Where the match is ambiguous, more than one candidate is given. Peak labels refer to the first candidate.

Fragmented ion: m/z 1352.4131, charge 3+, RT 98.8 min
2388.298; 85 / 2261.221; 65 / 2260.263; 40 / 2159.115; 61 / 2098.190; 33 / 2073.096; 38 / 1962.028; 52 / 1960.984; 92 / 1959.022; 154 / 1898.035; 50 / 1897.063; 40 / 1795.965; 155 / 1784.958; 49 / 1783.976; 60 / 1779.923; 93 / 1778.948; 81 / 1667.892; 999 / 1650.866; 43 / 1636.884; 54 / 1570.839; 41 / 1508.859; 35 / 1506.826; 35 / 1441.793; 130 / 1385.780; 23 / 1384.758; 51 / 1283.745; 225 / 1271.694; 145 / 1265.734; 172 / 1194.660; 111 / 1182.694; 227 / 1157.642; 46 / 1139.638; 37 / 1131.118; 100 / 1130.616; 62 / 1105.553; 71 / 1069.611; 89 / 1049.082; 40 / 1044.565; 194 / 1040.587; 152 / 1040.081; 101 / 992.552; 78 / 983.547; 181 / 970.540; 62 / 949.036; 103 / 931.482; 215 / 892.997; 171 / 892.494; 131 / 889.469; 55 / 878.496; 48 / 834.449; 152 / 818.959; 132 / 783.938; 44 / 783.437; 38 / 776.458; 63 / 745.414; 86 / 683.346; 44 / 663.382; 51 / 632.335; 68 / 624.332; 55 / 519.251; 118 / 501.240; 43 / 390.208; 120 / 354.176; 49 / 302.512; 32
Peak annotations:
ion	m/z
y4	390.21
y5 +E	519.25
y6 +I	632.34
y7 +L	745.41
y9 +GE	931.48
y10 +L	1044.57
y11 +I	1157.64
y12 +N	1271.69
y14 +GL	1441.79
y15 +E	1570.84
y16 +P	1667.89
y16++	834.45
y17 +Q	1795.97
y18 +Y	1959.02
y20 +SL	2159.12
b6	663.38
b7 +L	776.46
b9 +GH	970.54
b10 +V	1069.61
b11 +I	1182.69
b12 +T	1283.75
b14 +PQ	1508.86
b15++ +G	783.44
b16++ +A	818.96
b17 +F	1783.98
b17++	892.49
b18 +L	1897.06
b18++	949.04
b19++ +S	992.55
b20++ +L	1049.08
b21 +Y	2260.26
b21++	1130.62
b22 +Q	2388.30
b22++	1194.66
y5-H2O	501.24
y11-H2O	1139.64
y16-NH3	1650.87
y17-H2O++	889.47
b12-H2O	1265.73
b19-H2O++	983.55
b20-H2O++	1040.08
b20-NH3++	1040.59
int. PQGA	354.18
int. PEGLNI	624.33
b15++ iso1	783.94
b17++ iso1	893.00
b21++ iso1	1131.12
Match: ILDAIHLGHVITPQGAFLSLYQPEGLNILGELIEGTGR
Confidence: 90%
Alternative assignments: n/a
Modified residues: none; Theoretical neutral mass: 4054.1892 Da; Precursor error: +7.0 ppm; Share of listed intensity explained: 86%; Bonds covered: 25 of 37; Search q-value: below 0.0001; Measured neutral mass: 4054.217 Da; Residues the ladder does not order: I1-H6, G8-H9, P13-Q14, G25-L26, G30-E31, G35-R38

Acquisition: Species: Nasonia vitripennis. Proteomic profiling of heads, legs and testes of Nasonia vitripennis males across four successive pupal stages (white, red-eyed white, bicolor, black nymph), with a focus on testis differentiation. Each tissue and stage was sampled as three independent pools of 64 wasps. Enzyme used for proteolysis: trypsin. Source instrument: Q Exactive HF.